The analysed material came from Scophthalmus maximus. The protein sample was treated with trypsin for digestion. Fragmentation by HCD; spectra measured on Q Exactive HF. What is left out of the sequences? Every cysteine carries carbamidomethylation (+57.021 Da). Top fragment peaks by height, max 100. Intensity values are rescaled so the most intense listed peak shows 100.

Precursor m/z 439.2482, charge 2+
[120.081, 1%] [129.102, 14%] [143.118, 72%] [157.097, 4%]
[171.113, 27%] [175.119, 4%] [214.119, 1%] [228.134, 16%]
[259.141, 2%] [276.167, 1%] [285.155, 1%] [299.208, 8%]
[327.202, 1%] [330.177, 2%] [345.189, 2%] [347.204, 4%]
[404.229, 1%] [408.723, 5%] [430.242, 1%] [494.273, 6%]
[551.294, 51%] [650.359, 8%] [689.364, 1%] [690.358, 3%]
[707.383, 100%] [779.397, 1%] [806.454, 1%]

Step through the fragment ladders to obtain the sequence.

The precursor at m/z 439.2482 with charge 2+ has a neutral mass of 876.482 Da.

y series (read from the C-terminus; start 19.018, water plus a proton):
y1 175.119: +156.101 = R
y2 276.167: +101.048 = T
y3 347.204: +71.037 = A
y4 494.273: +147.069 = F
y5 551.294: +57.021 = G
y6 650.359: +99.065 = V
y7 707.383: +57.024 = G
y8 806.454: +99.071 = V
Last y ion to MH+: 71.04 = A

From a start of one proton (1.007), the b ions read from the N-terminal end:
b2 171.113: +170.106 = perhaps A + V, or G + L/I (order unknown)
b3 228.134: +57.021 = G
b4 327.202: +99.068 = V

We match the spectrum to AVGVGFATR, calculated mass 876.482 Da.

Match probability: 99%
Marked peaks: imm(F) (120.081), internal VG-CO (129.102), a2 (143.118), internal VG (157.097), b2 (171.113), y1 (175.119), internal GVG (214.119), b3 (228.134), y2-NH3 (259.141), y2 (276.167), a4 (299.208), b4 (327.202), y3-NH3 (330.177), y7-H2O 2+ (345.189), y3 (347.204), precursor-H2O 2+ (430.242), y4 (494.273), y5 (551.294), y6 (650.359), y7-NH3 (690.358), y7 (707.383), y8 (806.454)